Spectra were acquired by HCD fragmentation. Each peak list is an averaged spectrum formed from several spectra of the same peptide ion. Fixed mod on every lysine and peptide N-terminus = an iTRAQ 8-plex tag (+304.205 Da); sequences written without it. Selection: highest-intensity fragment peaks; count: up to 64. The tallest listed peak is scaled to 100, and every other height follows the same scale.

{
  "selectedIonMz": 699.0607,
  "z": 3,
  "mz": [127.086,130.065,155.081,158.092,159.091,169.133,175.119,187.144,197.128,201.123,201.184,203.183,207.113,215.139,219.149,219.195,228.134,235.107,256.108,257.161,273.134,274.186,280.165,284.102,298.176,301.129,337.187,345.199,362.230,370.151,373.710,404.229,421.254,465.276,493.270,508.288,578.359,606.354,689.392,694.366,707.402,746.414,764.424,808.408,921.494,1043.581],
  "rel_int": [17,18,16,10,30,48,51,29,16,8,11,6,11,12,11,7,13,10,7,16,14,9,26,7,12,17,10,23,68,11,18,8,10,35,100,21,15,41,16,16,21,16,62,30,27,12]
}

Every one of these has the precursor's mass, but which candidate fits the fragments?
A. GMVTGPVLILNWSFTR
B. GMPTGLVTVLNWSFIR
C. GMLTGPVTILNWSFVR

Select C (GMLTGPVTILNWSFVR).

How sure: very high, 99%
Peaks accounted for: {"127.086": "internal GP-CO", "155.081": "internal GP", "158.092": "y1-NH3", "159.091": "W immonium", "169.133": "internal PV-CO", "175.119": "y1", "187.144": "internal LT-CO", "197.128": "internal PV", "201.123": "internal VT", "207.113": "internal SF-CO", "215.139": "internal LT", "228.134": "internal LN", "235.107": "internal SF", "257.161": "y2-NH3", "273.134": "internal NW-CO", "274.186": "y2", "280.165": "internal PVT-H2O", "298.176": "internal PVT", "301.129": "internal NW", "362.230": "b1", "404.229": "y3-NH3", "421.254": "y3", "465.276": "a2", "493.270": "b2", "508.288": "y4", "578.359": "a3", "606.354": "b3", "689.392": "b4-H2O", "694.366": "y5", "707.402": "b4", "746.414": "b5-H2O", "764.424": "b5", "808.408": "y6", "921.494": "y7", "1043.581": "b8-H2O"}